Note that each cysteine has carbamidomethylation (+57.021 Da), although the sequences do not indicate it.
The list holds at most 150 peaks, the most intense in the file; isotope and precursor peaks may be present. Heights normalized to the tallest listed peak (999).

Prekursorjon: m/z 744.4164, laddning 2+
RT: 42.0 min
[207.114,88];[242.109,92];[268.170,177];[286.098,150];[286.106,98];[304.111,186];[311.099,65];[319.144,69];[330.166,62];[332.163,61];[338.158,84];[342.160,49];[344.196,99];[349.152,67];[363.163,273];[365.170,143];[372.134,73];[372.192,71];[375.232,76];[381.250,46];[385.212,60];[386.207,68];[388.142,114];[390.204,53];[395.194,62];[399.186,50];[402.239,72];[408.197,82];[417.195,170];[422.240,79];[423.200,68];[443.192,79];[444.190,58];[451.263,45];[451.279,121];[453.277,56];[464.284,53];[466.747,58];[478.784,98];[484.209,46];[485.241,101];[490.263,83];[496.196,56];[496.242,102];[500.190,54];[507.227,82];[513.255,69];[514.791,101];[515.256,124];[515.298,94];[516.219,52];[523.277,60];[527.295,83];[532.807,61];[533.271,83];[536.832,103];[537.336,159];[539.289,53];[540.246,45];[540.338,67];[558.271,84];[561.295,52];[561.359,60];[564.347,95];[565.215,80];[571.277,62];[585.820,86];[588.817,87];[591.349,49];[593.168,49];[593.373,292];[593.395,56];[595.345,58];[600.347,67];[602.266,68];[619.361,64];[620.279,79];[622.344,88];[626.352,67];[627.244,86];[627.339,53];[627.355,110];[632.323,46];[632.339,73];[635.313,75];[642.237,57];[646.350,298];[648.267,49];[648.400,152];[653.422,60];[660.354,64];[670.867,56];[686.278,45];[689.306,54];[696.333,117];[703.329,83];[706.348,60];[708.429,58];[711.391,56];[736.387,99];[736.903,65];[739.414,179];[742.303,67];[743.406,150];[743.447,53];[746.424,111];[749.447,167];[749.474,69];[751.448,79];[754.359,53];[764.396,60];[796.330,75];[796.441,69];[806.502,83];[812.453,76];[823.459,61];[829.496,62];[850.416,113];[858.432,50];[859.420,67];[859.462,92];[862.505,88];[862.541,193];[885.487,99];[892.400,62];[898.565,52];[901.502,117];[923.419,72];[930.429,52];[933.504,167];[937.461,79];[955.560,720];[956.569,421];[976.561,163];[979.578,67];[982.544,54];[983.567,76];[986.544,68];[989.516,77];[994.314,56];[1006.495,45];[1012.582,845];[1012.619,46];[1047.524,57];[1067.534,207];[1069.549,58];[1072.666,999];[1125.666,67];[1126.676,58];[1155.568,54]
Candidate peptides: {"SFQLGPIVGVDVTR": 0.99}
Mods: none
Elemental formula: C67H110N18O20
Share of listed intensity explained: 21%
Cleavages seen: 7 of 13
Observed mass: 1486.818 Da
Fragment ions:
m/z 207.114: a2
m/z 363.163: b3
m/z 375.232: y3
m/z 381.250: int(LGPI)
m/z 490.263: y4
m/z 515.256: b5-H2O
m/z 533.271: b5
m/z 627.355: y12²⁺
m/z 646.350: y6
m/z 955.560: y9
m/z 956.569: y9 isotope
m/z 1012.582: y10
m/z 1125.666: y11
m/z 1126.676: y11 isotope

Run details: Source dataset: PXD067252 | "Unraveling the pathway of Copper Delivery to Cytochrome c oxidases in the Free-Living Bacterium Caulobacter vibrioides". Organism(s): Caulobacter vibrioides NA1000. Conditions of this sample: strain: NA1000; material: whole cells. Proteolysis: trypsin. Data were collected on timsTOF Pro.